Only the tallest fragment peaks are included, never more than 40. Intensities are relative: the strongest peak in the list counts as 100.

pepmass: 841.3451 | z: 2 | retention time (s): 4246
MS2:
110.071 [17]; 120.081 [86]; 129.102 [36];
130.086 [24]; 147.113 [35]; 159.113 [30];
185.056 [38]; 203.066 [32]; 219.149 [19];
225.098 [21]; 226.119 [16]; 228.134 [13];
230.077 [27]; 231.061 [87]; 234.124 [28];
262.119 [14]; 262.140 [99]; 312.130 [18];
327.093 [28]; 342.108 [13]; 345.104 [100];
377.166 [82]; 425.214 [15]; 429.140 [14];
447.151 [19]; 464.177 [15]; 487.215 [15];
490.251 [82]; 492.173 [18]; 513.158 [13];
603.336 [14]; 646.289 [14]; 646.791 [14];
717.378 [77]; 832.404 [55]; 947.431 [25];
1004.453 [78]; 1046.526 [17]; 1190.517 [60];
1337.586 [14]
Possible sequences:
* DDNFGEGN(deam)DGGILDDK (confident, 99%)
Mods: deamidation on N8 | Elemental formula: C68H100N18O32 | Intensity explained: 79% | From protein: Double-strand-break repair protein rad21 homolog (RAD21, O60216) | Species: Homo sapiens
Fragment matches:
120.081  imm. F
129.102  y(1)-18
130.086  y(1)-17
147.113  y(1)
203.066  a(2)
228.134  GGI internal
230.077  DN internal
231.061  b(2)
234.124  NF-28 internal
262.119  NF internal
262.140  y(2)
327.093  b(3)-18
345.104  b(3)
377.166  y(3)
464.177  a(4)
490.251  y(4)
492.173  b(4)
603.336  y(5)
717.378  y(7)
832.404  y(8)
947.431  y(9)
1004.453  y(10)
1190.517  y(12)
1337.586  y(13)

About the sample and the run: Organism of origin: Homo sapiens. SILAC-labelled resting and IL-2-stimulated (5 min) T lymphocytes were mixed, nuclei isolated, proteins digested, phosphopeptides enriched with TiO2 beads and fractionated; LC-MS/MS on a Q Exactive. Cleaved with trypsin. The peptide ions were fragmented by HCD.